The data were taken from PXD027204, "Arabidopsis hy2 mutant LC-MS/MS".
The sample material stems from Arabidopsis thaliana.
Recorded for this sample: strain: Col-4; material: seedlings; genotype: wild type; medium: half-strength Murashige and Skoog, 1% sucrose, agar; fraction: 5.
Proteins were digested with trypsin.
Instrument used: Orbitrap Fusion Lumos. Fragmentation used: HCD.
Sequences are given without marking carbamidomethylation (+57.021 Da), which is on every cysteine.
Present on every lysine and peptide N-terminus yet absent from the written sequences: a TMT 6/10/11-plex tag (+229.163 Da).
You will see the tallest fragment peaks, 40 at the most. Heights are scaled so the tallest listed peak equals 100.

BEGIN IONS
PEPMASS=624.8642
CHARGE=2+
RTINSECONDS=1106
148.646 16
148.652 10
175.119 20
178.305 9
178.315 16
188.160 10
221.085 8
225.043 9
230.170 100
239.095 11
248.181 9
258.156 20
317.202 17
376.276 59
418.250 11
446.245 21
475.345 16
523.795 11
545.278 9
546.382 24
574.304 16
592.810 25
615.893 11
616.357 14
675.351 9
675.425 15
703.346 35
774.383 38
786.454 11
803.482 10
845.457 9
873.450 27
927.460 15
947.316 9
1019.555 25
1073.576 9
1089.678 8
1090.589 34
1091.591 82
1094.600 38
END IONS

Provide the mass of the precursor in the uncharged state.
With 1.00728 as the proton mass, (m/z − 1.00728) × 2 = 1247.714 Da.

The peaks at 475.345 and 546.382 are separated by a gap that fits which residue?
Here the gap is 71.037, a match for alanine (A) with its residue mass of 71.037.

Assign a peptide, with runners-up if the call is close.
SEQEAVK
Certainty: 99%
Close rivals: n/a

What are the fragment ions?
m/z 230.170: whole tag
m/z 317.202: b1
m/z 376.276: y1
m/z 418.250: a2
m/z 446.245: b2
m/z 475.345: y2
m/z 546.382: y3
m/z 574.304: b3
m/z 616.357: parent-NH3^2
m/z 675.351: a4
m/z 675.425: y4
m/z 703.346: b4
m/z 774.383: b5
m/z 786.454: y5-NH3
m/z 803.482: y5
m/z 845.457: a6
m/z 873.450: b6

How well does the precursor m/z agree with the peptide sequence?
With a calculated m/z of 624.8636, the error comes to +0.9 ppm.

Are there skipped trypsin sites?
The peptide contains none.

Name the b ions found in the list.
b1, b2, b3, b4, b5 and b6.